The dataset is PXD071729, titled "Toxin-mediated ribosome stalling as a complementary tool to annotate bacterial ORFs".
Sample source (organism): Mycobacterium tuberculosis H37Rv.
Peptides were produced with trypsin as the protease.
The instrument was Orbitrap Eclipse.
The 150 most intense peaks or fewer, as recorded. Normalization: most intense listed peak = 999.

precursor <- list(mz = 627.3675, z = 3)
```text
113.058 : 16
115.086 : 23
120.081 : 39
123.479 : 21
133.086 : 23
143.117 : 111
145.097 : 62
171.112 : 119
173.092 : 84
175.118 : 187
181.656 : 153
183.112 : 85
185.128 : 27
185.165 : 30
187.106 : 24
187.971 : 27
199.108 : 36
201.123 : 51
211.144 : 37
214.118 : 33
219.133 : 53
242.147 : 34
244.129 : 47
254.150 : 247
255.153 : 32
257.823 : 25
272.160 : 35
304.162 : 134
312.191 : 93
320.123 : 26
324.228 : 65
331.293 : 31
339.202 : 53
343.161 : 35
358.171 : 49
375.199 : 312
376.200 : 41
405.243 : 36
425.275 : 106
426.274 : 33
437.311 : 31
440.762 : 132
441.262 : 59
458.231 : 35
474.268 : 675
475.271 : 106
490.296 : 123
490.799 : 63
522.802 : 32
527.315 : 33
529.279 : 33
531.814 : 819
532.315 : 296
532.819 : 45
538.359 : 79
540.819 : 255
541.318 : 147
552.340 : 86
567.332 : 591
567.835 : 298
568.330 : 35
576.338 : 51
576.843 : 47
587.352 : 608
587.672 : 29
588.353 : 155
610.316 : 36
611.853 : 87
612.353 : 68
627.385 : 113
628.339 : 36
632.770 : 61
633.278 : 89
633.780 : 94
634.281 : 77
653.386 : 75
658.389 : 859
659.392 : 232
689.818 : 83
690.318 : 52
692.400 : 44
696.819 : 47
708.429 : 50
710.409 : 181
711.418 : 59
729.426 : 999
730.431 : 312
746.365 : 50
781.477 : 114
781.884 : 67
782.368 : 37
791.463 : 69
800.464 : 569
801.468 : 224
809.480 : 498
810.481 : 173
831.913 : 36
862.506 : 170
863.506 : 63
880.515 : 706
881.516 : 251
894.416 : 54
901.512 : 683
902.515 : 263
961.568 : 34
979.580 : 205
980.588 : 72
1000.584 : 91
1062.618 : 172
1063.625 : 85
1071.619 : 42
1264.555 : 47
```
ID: TPLLLDGVAVTAAALVAER [99%]
Molecular formula: C84H146N22O26 | Monoisotopic mass: 1879.0779 Da | Error: +1.5 ppm | Intensity explained: 68% | Protein: Nicotinate-nucleotide--dimethylbenzimidazole phosphoribosyltransferase (cobT, P9WP85) | Species: Mycobacterium tuberculosis | Observed mass: 1879.081 Da | Order taken from the database: T1-P2
Fragment assignments: 145.10 internal TA-CO; 171.11 a2; 173.09 internal TA; 175.12 y1; 183.11 internal VT-H2O; 185.13 internal AL; 199.11 b2; 201.12 internal VT; 211.14 internal PL; 214.12 internal AAA; 244.13 internal TAA; 254.15 internal AVT-H2O; 255.15 internal AVT-H2O 13C; 272.16 internal AVT; 304.16 y2; 312.19 b3; 324.23 internal PLL; 343.16 internal DGVA; 358.17 y3-NH3; 375.20 y3; 376.20 y3 13C; 425.28 b4; 437.31 internal PLLL; 474.27 y4; 475.27 y4 13C; 538.36 b5; 552.34 internal PLLLD; 587.35 y5; 588.35 y5 13C; 653.39 b6; 658.39 y6; 659.39 y6 13C; 692.40 b7-H2O; 710.41 b7; 711.42 b7 13C; 729.43 y7; 730.43 y7 13C; 781.48 a8; 791.46 b8-H2O; 800.46 y8; 801.47 y8 13C; 809.48 b8; 810.48 b8 13C; 862.51 b9-H2O; 863.51 b9-H2O 13C; 880.52 b9; 881.52 b9 13C; 901.51 y9; 902.52 y9 13C; 961.57 b10-H2O; 979.58 b10; 980.59 b10 13C; 1000.58 y10; 1062.62 b11-H2O; 1063.63 b11-H2O 13C; 1071.62 y11